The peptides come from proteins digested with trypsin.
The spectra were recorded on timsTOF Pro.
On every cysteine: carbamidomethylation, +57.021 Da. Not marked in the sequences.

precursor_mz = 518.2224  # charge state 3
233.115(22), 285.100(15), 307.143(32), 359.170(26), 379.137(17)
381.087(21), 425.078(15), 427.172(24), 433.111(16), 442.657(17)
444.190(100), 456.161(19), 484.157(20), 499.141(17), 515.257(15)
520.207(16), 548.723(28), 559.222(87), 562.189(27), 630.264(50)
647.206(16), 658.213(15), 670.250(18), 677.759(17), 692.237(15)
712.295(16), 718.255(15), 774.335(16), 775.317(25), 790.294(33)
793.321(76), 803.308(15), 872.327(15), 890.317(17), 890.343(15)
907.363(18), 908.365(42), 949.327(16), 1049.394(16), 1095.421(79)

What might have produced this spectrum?
VVCVGMNYADHCK
Reliability: very high, 99%
Lower-ranked matches: -

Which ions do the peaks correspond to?
| m/z | ion |
|---|---|
| 307.14 | y(2) |
| 359.17 | b(3) |
| 427.17 | y(3)-NH3 |
| 484.16 | int ADHC |
| 515.26 | b(5) |
| 559.22 | y(4) |
| 630.26 | y(5) |
| 677.76 | y(11) 2+ |
| 775.32 | y(6)-H2O |
| 793.32 | y(6) |
| 890.34 | y(7)-NH3 |
| 907.36 | y(7) |
| 1095.42 | y(9) |

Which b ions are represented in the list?
b3 and b5.

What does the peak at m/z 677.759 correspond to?
The peak at m/z 677.759 is assigned to y(11) 2+, which represents the last 11 residues (CVGMNYADHCK), charge 2+.

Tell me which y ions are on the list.
y2, y4, y5, y6, y7, y9 and y11.